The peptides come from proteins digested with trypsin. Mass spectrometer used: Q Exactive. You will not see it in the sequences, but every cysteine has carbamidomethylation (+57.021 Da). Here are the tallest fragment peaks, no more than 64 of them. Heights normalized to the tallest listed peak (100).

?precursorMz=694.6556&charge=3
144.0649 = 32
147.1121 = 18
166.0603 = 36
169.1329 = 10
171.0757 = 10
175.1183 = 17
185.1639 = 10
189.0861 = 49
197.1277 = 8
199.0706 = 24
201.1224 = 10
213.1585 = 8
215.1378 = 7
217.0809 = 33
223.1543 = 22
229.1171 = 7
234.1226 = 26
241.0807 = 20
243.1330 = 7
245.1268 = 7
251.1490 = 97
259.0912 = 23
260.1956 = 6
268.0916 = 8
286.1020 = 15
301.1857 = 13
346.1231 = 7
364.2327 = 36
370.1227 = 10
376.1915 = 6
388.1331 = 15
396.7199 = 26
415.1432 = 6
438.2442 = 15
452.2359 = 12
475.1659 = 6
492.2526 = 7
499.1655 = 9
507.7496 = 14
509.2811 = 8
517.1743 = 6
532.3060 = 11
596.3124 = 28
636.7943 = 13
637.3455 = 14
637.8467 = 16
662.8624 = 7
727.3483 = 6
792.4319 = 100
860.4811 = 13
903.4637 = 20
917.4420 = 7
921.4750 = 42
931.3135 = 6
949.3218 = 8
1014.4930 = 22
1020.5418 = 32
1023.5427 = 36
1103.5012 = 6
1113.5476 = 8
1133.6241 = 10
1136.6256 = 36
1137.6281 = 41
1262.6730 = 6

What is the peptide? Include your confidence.
DTSEEEEELVEPVSAHGPK, probability 99%

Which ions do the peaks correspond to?
792.4319 y8+; 189.0861 a2+; 921.4750 y9+; 217.0809 b2+; 1020.5418 y10+; 596.3124 y6+; 396.7199 y8++; 199.0706 b2-H2O+; 259.0912 int(EE); 903.4637 y9-H2O+; 241.0807 int(EE-H2O); 147.1121 y1+; 438.2442 y4+; 286.1020 b3-H2O+; 388.1331 int(EEE); 301.1857 y3+; 452.2359 y9-H2O++; 370.1227 int(EEE-H2O); 201.1224 int(VE-CO); 169.1329 int(PV-CO); 1133.6241 y11+; 185.1639 int(LV-CO); 509.2811 y5+; 197.1277 int(PV); 949.3218 b8+; 213.1585 int(LV); 215.1378 int(EL-CO); 492.2526 y5-NH3+; 346.1231 int(SEE); 243.1330 int(EL); 229.1171 int(VE); 475.1659 int(SEEE); 517.1743 int(EEEE); 931.3135 b8-H2O+; 415.1432 b4-H2O+; 1262.6730 y12+